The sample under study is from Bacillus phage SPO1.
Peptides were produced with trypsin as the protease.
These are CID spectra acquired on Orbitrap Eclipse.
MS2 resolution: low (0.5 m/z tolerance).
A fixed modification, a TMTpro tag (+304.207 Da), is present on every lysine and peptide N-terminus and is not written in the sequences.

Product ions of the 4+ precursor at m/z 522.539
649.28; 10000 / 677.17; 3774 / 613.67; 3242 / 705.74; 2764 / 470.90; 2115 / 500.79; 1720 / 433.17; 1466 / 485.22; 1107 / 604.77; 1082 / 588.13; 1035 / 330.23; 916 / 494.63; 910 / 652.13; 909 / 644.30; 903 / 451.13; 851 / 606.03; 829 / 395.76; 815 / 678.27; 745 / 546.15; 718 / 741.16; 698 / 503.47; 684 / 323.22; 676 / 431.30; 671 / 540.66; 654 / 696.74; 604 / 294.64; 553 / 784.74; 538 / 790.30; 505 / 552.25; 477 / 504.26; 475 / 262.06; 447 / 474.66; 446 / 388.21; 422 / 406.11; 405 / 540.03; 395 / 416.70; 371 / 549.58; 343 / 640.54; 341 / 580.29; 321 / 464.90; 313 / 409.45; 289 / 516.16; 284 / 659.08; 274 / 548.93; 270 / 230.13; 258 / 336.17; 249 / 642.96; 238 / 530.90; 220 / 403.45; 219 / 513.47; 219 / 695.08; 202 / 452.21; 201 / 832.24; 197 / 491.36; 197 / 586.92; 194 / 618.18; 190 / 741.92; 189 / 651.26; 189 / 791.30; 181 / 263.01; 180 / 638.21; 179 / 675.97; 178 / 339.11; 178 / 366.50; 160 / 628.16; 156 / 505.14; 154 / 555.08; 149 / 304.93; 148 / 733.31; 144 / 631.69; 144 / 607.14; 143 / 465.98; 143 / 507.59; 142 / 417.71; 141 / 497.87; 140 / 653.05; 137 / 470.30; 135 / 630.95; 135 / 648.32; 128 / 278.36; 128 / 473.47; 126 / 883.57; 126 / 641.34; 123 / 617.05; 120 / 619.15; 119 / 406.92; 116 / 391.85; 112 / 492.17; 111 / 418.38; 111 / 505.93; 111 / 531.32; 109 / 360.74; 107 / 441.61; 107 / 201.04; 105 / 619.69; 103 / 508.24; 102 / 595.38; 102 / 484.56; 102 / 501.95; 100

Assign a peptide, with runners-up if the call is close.
TLSAIAEQHHDEK
Posterior probability: 0.99

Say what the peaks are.
649.28 = y8 2+, 677.17 = b4, 613.67 = y7 2+, 705.74 = y9 2+, 470.90 = y9 3+, 433.17 = y1-H2O or y8 3+, 485.22 = y5 2+, 604.77 = y7-H2O 2+, 588.13 = b3-H2O, 494.63 = y10 3+, 451.13 = y1, 606.03 = b3, 395.76 = b5 2+, 741.16 = y10 2+, 784.74 = y11 2+, 790.30 = b5, 406.11 = b1, 580.29 = y2, 695.08 = y3, 452.21 = y1 M+1, 791.30 = b5 M+1, 607.14 = b3 M+1, 406.92 = b1 M+1

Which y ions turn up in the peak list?
y1, y2, y3, y5, y7, y8, y9, y10 and y11.

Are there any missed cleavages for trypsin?
No, none.

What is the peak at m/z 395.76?
The ion b5 2+ gives the peak at m/z 395.76; it corresponds to the first 5 residues (TLSAI), charge 2+.